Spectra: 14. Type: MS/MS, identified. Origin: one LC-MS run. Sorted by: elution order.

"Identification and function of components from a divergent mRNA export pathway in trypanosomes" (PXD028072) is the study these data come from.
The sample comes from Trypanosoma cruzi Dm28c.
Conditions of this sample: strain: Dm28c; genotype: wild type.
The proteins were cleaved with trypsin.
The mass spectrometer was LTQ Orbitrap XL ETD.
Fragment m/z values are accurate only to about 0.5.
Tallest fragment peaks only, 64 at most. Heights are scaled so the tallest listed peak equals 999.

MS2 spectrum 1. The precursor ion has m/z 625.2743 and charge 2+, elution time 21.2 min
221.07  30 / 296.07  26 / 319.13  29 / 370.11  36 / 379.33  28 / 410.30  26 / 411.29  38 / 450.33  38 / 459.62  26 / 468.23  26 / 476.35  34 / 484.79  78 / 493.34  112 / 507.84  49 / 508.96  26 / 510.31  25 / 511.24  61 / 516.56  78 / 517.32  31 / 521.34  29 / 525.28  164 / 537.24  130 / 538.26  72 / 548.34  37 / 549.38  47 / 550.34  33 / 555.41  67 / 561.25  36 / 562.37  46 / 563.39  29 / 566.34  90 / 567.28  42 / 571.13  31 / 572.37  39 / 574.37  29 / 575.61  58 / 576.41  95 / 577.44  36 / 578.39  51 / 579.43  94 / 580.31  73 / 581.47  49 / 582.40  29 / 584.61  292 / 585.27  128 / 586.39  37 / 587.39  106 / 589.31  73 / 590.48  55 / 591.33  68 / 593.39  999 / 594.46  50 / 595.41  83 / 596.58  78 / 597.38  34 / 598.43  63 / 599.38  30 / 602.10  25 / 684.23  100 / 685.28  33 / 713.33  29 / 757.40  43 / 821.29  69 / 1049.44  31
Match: SINNHM[Oxidation]SMSGR, high, 99%
Mods: oxidation on M6; Order taken from the database: S1-I2, S9-R11
Peak annotations: y9++ = 525.28, y5 = 537.24, y6 = 684.23, b5 = 566.34, y7 = 821.29, b5 isotope = 567.28, y4 = 450.33, b5-H2O = 548.34, y9 = 1049.44, y3 = 319.13, b6 = 713.33

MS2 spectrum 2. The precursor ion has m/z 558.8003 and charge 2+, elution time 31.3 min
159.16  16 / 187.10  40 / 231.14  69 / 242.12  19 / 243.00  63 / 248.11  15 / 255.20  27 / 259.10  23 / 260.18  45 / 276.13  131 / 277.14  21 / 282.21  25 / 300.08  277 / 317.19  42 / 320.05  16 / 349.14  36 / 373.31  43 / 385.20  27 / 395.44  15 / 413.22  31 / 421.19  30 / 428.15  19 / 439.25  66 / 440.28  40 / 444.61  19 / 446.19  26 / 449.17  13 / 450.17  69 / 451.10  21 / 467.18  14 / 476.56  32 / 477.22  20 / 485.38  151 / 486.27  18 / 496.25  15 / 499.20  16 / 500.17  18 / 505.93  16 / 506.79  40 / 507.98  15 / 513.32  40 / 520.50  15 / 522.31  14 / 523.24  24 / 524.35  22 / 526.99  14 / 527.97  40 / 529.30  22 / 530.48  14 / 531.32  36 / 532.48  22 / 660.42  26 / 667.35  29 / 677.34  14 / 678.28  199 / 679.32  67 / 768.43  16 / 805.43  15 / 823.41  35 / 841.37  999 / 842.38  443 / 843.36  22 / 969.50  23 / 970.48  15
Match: FKYEVTTTK, high, 99%
Mods: none; Order taken from the database: E4-V5, T7-K9
Peak annotations: y7 = 841.37, y7 isotope = 842.38, y6 = 678.28, y8++ = 485.38, b2 = 276.13, y4 = 450.17, y2-NH3 = 231.14, y6 isotope = 679.32, b3 = 439.25, y5-H2O = 531.32, y3 = 349.14, y7-H2O = 823.41, b5 = 667.35, b2-NH3 = 259.10, y8 = 969.50, y4 isotope = 451.10

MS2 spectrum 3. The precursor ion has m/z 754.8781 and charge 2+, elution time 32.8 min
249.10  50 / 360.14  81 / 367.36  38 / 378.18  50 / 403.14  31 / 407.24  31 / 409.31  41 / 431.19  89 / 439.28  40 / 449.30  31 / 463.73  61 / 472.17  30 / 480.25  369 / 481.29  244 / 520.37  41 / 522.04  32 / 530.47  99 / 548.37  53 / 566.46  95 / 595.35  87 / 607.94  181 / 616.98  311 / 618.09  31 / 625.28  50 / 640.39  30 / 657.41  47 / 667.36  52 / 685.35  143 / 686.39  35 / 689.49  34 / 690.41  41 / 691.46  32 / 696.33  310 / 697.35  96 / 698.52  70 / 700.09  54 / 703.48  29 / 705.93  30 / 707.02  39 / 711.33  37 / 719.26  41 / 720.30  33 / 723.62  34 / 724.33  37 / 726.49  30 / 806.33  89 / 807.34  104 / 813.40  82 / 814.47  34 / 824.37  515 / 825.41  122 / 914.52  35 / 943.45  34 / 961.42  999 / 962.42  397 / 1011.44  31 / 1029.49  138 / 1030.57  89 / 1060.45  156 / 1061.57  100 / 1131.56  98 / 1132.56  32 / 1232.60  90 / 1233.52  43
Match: LYTAVHQTDAYAR, high, 99%
Mods: none; Order taken from the database: L1-Y2, Y11-R13
Peak annotations: y8 = 961.42, y7 = 824.37, y8 isotope = 962.42, y4 = 480.25, y11++ = 616.98, y6 = 696.33, y11-H2O++ = 607.94, y9 = 1060.45, b6 = 685.35, b9 = 1029.49, y7 isotope = 825.41, y7-NH3 = 807.34, y9 isotope = 1061.57, y10 = 1131.56, y6 isotope = 697.35, y10++ = 566.46, y11 = 1232.60, b4-H2O = 431.19, b9 isotope = 1030.57, y7-H2O = 806.33, y5 = 595.35, b7 = 813.40, b3-H2O = 360.14, b5 = 548.37, b6-H2O = 667.36, a2 = 249.10, b3 = 378.18, a6 = 657.41, y11 isotope = 1233.52, y3 = 409.31, a5 = 520.37, b8 = 914.52, b6 isotope = 686.39, b7 isotope = 814.47, y8-H2O = 943.45, y10 isotope = 1132.56, b9-H2O = 1011.44, b4 = 449.30

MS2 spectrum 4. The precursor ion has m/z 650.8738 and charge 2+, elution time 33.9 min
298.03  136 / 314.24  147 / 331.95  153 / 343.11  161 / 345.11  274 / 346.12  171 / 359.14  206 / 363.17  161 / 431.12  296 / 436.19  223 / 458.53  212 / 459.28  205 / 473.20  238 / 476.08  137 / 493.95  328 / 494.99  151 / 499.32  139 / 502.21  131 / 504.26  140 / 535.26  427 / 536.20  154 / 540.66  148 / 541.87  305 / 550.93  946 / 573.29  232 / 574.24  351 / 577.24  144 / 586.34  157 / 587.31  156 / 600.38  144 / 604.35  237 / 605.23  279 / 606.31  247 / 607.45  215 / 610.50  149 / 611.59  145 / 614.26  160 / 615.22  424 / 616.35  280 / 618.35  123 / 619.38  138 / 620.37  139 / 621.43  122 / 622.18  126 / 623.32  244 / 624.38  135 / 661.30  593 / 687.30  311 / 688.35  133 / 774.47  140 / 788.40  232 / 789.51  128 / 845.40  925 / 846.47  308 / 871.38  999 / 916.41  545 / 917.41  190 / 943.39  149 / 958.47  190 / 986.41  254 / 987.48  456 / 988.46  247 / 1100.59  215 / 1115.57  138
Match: TVIAAGTGMRPVK, high, 99%
Mods: none; Organism: Trypanosoma cruzi; Order taken from the database: G8-M9, P11-K13
Peak annotations: y11++ = 550.93, y8 = 845.40, y9 = 916.41, y10 = 987.48, y6 = 687.30, y8 isotope = 846.47, y10 isotope = 988.46, y7 = 788.40, y11 = 1100.59, b10 = 958.47, y9 isotope = 917.41, y3 = 343.11, b7 = 614.26, a7 = 586.34, b3 = 314.24, y12++ = 600.38, y4 = 499.32, y6 isotope = 688.35, y7 isotope = 789.51

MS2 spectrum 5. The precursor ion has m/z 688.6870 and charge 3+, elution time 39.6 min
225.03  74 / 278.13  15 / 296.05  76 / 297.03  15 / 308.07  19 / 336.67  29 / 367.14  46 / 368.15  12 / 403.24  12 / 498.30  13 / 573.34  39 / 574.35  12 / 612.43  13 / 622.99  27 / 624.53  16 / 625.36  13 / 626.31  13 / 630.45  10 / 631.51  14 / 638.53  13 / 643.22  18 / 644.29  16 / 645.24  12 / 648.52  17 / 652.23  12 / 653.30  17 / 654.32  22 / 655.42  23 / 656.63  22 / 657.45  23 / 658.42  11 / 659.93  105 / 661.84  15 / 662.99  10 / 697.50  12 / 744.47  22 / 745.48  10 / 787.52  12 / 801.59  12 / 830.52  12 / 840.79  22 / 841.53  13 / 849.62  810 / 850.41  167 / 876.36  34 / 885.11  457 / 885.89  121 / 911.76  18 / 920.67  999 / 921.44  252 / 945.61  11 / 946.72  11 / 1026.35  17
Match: SHAAPLNEVTQEDLRVER, high, 99%
Mods: none; Organism: Trypanosoma cruzi; Order taken from the database: P5-E8, T10-D13, L14-R18
Peak annotations: y16++ = 920.67, y14++ = 849.62, y15++ = 885.11, y17+++ = 659.93, b3 = 296.05, b2 = 225.03, b4 = 367.14, y9++ = 573.34, y5++ = 336.67, y10++ = 622.99, y5-NH3 = 655.42, y5-H2O = 654.32, b4 isotope = 368.15

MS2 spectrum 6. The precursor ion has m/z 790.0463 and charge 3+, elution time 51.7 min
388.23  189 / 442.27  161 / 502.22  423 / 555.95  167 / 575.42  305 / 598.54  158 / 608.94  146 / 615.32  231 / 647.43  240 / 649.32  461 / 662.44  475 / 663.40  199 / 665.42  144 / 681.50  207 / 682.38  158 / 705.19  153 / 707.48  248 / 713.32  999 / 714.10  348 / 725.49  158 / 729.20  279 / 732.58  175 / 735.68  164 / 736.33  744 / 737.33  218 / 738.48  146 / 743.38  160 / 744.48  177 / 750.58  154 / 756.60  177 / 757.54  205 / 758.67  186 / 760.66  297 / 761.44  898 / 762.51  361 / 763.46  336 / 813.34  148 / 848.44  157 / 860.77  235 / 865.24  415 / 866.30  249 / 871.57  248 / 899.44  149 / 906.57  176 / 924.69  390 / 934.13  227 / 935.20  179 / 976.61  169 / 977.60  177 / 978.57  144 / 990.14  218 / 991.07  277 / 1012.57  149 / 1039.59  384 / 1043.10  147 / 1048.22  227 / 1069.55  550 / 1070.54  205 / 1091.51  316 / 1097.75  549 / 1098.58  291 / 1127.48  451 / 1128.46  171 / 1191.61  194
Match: GAHGIIIVYDTTDM[Oxidation]ESFNNVR, high, 99%
Mods: oxidation on M14; Organism: Trypanosoma cruzi; Order taken from the database: G1-I7, Y9-D10
Peak annotations: b8 = 761.44, y6 = 736.33, b20++ = 1097.75, b7 = 662.44, y5 = 649.32, y9 = 1127.48, y4 = 502.22, y7 = 865.24, b10 = 1039.59, b8 isotope = 762.51, b18++ = 991.07, y7 isotope = 866.30, b19++ = 1048.22, b17++ = 934.13, y6 isotope = 737.33, b7 isotope = 663.40, y3 = 388.23, y9 isotope = 1128.46, b14-H2O++ or b8-H2O = 743.38, y8 = 1012.57, y11++ = 665.42

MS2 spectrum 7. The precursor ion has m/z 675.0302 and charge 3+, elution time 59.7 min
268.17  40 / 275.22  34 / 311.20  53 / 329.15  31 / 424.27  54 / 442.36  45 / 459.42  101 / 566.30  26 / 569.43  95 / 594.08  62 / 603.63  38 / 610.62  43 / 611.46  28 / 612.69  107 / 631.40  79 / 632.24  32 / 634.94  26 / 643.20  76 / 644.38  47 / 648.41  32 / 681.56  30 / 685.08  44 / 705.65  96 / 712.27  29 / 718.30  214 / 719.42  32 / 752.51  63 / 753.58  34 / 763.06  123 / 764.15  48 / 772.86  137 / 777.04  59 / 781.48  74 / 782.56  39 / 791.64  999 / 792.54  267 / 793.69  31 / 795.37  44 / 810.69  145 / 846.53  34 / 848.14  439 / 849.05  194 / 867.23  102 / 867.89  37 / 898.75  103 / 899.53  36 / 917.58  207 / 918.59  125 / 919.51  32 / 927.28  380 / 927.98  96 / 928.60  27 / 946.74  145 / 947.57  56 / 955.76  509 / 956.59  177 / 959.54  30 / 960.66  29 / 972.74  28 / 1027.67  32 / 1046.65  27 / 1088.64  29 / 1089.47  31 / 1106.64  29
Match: LGGTLGDSYLEPGFLLDKK, high, 99%
Mods: none; Organism: Trypanosoma cruzi; Order taken from the database: S8-L10, P12-D17
Peak annotations: y14++ = 791.64, y18++ = 955.76, y15++ = 848.14, y17++ = 927.28, y8 = 917.58, y18-H2O++ = 946.74, y8 isotope = 918.59, y13++ = 763.06, y16++ = 898.75, y8++ = 459.42, y12++ = 705.65, b4-H2O = 311.20, b5 = 442.36, y2 = 275.22, b4 = 329.15, b11 = 1106.64, y9 = 1046.65

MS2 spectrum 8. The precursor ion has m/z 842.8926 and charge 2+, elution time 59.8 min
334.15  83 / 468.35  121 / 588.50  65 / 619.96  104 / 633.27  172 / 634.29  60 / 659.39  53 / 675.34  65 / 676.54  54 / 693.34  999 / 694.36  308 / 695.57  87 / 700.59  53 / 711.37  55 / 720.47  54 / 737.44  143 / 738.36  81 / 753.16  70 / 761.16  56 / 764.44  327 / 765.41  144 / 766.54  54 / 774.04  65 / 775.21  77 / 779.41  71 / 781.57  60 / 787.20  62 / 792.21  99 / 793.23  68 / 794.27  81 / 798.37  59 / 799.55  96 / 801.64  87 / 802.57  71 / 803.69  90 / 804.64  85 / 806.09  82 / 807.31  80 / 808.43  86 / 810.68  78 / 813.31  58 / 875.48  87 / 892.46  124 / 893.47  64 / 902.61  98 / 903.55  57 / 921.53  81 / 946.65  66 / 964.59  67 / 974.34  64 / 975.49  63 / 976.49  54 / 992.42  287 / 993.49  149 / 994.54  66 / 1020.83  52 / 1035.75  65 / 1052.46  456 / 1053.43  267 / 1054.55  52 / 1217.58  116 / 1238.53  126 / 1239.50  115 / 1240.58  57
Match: AFDLWC[Carbamidomethyl]QAPGASFSK, high, 99%
Mods: carbamidomethylation on C6; Organism: Trypanosoma cruzi; Order taken from the database: A1-D3, P9-A11, S12-K15
Peak annotations: y7 = 693.34, y10 = 1052.46, y8 = 764.44, y7 isotope = 694.36, b8 = 992.42, y10 isotope = 1053.43, b5 = 633.27, b8 isotope = 993.49, y8 isotope = 765.41, y11 = 1238.53, y9 = 892.46, y4 = 468.35, b11 = 1217.58, y11 isotope = 1239.50, y11++ = 619.96, y9-NH3 = 875.48, b3 = 334.15, b7 = 921.53, y7-H2O = 675.34, b8-H2O = 974.34, b5 isotope = 634.29

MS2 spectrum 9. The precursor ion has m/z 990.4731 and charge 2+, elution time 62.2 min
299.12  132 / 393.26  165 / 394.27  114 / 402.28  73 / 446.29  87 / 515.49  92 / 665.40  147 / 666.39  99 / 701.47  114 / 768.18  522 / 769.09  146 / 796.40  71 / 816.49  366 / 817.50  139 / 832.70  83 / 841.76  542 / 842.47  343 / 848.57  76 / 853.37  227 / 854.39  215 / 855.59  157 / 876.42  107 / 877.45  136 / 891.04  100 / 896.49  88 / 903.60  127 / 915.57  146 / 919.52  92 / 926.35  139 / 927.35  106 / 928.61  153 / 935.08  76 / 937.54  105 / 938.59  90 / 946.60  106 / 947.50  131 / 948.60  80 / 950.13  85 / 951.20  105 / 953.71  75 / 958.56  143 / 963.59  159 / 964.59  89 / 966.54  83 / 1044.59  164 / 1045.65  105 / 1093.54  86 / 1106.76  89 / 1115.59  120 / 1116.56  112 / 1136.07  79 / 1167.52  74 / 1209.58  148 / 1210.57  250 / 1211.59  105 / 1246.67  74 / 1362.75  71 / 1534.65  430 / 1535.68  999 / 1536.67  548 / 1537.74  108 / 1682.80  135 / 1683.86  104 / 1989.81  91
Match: NLAFPDINELGMSSESQK, fairly high, 90%
Mods: none; Organism: Trypanosoma cruzi; Order taken from the database: N1-A3, P5-I7, N8-E9, S13-K18
Peak annotations: y15++ = 841.76, y14++ = 768.18, y14 = 1534.65, y8 = 853.37, y11 = 1209.58, y6 = 665.40, b3 = 299.12, b4 = 446.29, y9 = 966.54, b11-NH3 = 1167.52, y7 = 796.40

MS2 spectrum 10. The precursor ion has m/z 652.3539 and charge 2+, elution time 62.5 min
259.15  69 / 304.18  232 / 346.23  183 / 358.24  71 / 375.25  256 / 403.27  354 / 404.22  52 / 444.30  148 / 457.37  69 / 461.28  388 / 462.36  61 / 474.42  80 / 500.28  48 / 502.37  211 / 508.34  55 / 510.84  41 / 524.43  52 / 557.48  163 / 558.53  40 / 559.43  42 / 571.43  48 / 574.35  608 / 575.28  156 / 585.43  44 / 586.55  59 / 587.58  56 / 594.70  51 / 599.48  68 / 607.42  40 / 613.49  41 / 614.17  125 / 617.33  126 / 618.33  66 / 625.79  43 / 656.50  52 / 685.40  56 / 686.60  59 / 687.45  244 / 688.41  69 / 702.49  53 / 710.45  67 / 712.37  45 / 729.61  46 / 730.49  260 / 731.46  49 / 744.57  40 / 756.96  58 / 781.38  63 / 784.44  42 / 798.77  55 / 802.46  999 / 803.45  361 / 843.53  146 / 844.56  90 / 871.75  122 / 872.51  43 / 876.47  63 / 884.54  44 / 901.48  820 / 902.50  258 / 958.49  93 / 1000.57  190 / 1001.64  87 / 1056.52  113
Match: VGFVVDIIDGNR, high, 99%
Mods: none; Organism: Trypanosoma cruzi; Order taken from the database: V1-F3, G10-R12
Peak annotations: y7 = 802.46, y8 = 901.48, y5 = 574.35, y4 = 461.28, y7 isotope = 803.45, b4 = 403.27, b7 = 730.49, y8 isotope = 902.50, a4 = 375.25, y6 = 687.45, b3 = 304.18, b5 = 502.37, y9 = 1000.57, y3 = 346.23, y5 isotope = 575.28, y4-NH3 = 444.30, b8 = 843.53, b6 = 617.33, b9 = 958.49, b8 isotope = 844.56, y9 isotope = 1001.64, a5 = 474.42, y6 isotope = 688.41, b6 isotope = 618.33, y4 isotope = 462.36, a7 = 702.49, b4 isotope = 404.22, b7 isotope = 731.46, b7-H2O = 712.37, y8-NH3 = 884.54, y7-H2O = 784.44

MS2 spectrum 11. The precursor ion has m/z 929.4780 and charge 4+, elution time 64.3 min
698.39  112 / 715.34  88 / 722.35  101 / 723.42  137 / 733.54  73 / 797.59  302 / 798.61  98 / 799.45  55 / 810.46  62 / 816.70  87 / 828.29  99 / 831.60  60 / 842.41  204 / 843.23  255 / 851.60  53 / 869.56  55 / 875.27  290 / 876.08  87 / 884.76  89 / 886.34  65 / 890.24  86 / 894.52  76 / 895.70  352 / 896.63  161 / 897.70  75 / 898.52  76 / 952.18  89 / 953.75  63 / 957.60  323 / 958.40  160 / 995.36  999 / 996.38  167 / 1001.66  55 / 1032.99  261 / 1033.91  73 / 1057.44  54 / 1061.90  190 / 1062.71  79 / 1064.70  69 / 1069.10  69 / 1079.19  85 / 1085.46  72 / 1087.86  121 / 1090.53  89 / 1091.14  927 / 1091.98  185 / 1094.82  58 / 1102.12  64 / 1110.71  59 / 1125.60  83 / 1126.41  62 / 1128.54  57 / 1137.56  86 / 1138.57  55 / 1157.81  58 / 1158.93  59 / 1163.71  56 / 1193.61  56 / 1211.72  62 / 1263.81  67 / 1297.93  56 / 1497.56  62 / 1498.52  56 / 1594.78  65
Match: SGTSISSLISC[Carbamidomethyl]PVTHGEVLPVPGEVTALEVAHVDEK, fairly high, 90%
Mods: carbamidomethylation on C11; Organism: Trypanosoma cruzi; Order taken from the database: S1-L8, S10-H15, G16-E17, P20-V25, T26-V30, A31-K36
Peak annotations: y17++ = 895.70, y27+++ = 957.60, y7 or y15++ = 797.59, b21++ or y30+++ = 1061.90, y6 = 698.39, y18++ = 952.18, b8-H2O = 715.34, b8 = 733.54, y11 = 1211.72, y21++ = 1094.82, y11-H2O = 1193.61, y19++ = 1001.66

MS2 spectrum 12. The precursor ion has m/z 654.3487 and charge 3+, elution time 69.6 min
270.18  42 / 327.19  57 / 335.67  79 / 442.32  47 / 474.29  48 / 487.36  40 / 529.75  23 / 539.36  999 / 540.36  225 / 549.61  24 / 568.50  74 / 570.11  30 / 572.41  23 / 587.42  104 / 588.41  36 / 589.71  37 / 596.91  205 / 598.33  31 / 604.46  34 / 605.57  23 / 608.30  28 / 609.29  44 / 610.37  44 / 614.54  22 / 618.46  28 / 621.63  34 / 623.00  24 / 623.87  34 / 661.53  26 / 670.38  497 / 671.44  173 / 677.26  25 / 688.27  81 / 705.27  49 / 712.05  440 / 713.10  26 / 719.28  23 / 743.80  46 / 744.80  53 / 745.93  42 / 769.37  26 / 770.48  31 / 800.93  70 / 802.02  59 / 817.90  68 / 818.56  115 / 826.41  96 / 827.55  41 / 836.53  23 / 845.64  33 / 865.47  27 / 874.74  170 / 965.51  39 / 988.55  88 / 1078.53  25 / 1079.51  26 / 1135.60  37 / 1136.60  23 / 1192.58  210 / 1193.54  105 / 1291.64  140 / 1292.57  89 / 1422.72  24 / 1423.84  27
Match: NVIFLTNDAFGVMPPVAR, high, 99%
Mods: none; Order taken from the database: N1-V2, T6-A9, P15-R18
Peak annotations: y5 = 539.36, y6 = 670.38, b13++ = 712.05, y5 isotope = 540.36, b11 = 1192.58, b11++ = 596.91, y6 isotope = 671.44, y16++ = 874.74, b12 = 1291.64, b11 isotope = 1193.54, b5 = 587.42, y8 = 826.41, b12 isotope = 1292.57, b9 = 988.55, b6 or y13++ = 688.27, y15++ = 817.90, b4 = 474.29, y4 = 442.32, y5++ = 270.18, y8 isotope = 827.55, y9++ = 487.36, b10 = 1135.60, b5 isotope = 588.41, y7 = 769.37, b13 = 1422.72, b10 isotope = 1136.60

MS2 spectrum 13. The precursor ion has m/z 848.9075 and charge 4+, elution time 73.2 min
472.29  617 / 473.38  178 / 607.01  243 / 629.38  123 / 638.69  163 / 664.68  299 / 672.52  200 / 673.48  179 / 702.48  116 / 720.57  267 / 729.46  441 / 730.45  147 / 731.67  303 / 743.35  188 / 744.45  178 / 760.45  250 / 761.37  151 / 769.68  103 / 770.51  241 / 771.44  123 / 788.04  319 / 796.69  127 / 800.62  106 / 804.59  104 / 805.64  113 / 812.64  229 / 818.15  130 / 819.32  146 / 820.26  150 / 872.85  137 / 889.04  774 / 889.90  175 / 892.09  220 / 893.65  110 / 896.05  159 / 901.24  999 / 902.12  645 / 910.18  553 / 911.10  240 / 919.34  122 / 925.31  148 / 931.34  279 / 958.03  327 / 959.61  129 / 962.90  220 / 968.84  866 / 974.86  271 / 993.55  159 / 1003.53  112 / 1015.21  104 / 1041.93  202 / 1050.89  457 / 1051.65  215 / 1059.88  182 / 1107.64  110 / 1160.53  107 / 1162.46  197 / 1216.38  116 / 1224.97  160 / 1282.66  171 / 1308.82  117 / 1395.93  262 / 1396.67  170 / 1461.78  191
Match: TGSSQDALSADEIDALFDVLDRENTGSIPAER, fairly high, 90%
Mods: none; Order taken from the database: T1-L8, S9-E12, D14-A15, F17-D18, L20-R22, E23-T25, S27-I28, P29-R32
Peak annotations: b19++ = 968.84, y4 = 472.29, y16++ = 910.18, y7 = 729.46, b16++ = 788.04, b15++ = 731.67, b27-H2O++ = 1395.93, b8 = 760.45, y6 = 672.52, b12 = 1162.46, b15 = 1461.78, b8-NH3 = 743.35, y19++ = 1059.88, y4 isotope = 473.38, b8 isotope = 761.37, y7 isotope = 730.45, b19-H2O++ = 959.61, b18++ = 919.34, b22++ = 1160.53

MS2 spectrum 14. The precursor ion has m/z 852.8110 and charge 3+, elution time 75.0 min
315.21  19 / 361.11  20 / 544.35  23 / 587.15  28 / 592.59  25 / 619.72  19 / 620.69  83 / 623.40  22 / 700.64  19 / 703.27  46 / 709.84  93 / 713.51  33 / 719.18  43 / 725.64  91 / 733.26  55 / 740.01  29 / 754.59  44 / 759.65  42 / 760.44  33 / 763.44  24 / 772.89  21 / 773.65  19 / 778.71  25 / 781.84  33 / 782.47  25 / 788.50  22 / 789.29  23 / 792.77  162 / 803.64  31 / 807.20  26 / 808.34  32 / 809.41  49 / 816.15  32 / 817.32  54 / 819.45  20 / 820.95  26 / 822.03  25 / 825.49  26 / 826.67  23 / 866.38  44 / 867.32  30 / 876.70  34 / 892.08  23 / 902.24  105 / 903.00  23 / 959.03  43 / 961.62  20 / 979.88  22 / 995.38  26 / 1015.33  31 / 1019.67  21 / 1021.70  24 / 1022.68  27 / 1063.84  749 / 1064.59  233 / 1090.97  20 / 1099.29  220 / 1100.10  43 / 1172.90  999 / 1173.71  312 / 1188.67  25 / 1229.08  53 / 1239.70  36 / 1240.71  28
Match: VLFAPLIATLGAEEDVTKIEAEVK, fairly high, 90%
Mods: none; Organism: Trypanosoma cruzi; Order taken from the database: V1-L2, P5-I7, L10-E14, D15-K24
Peak annotations: y22++ = 1172.90, y20++ = 1063.84, y21++ = 1099.29, y17++ = 902.24, y20+++ = 709.84, b7 = 754.59, b14++ = 713.51, y15++ = 816.15, b8 = 825.49, b10-H2O = 1021.70, b6-H2O = 623.40